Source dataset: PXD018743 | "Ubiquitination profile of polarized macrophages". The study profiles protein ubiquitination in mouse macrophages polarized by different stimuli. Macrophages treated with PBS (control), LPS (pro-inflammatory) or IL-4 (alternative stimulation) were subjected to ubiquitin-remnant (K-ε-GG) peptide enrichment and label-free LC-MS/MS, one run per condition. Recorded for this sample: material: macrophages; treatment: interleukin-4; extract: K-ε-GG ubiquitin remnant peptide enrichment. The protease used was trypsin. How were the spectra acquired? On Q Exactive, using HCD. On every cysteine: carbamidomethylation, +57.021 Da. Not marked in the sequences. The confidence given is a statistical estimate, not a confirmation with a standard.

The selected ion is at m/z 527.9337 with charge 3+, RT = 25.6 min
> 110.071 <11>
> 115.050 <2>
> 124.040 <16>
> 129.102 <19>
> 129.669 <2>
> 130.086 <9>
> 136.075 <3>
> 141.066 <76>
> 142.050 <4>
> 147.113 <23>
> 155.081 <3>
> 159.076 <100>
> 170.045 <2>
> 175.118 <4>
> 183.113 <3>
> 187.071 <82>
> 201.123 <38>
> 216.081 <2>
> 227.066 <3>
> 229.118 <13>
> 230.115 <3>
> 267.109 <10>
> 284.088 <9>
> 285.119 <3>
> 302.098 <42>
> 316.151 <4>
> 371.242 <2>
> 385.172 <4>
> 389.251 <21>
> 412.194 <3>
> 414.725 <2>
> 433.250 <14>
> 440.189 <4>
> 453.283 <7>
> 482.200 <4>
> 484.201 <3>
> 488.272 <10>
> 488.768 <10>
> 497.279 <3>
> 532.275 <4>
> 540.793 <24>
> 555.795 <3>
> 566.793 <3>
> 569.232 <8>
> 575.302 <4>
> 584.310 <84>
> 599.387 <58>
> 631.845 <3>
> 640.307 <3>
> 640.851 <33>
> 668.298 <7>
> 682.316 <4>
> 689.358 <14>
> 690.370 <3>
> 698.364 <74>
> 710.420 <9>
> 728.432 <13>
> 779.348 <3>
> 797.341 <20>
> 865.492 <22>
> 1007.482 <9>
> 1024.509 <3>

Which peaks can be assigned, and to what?
y1 = 147.113, y2 = 389.251, y4 = 599.387, y5 = 728.432, y6 = 865.492, y6++ = 433.250, y7++ = 497.279, y8++ = 540.793, y9++ = 584.310, y10++ = 640.851, y11++ = 698.364, b2 = 187.071, b3 = 302.098, y1-H2O = 129.102, y1-NH3 = 130.086, y2-H2O = 371.242, y5-H2O = 710.420, y7-H2O++ = 488.272, y7-NH3++ = 488.768, y8-NH3++ = 532.275, y9-H2O++ = 575.302, y10-H2O++ = 631.845, y11-H2O++ = 689.358, b3-H2O = 284.088, b5-H2O = 484.201, a2 = 159.076, int(LS-H2O) = 183.113, int(LS) = 201.123, int(DL) = 229.118, int(HE) = 267.109, int(DLS) = 316.151, int(SSQH) = 440.189, int(PLK[+114.0429]) = 453.283, int(SQHE) = 482.200, immonium H = 110.071

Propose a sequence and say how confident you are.
GEDLSSQHEPLK[+114.0429]K
Reliability: 99%

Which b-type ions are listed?
b2 and b3.

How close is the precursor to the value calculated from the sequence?
Compared with the calculated m/z (527.9338), the error amounts to -0.1 ppm.

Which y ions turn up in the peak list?
y1, y2, y4, y5, y6, y7, y8, y9, y10 and y11.

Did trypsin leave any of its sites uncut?
No missed cleavages.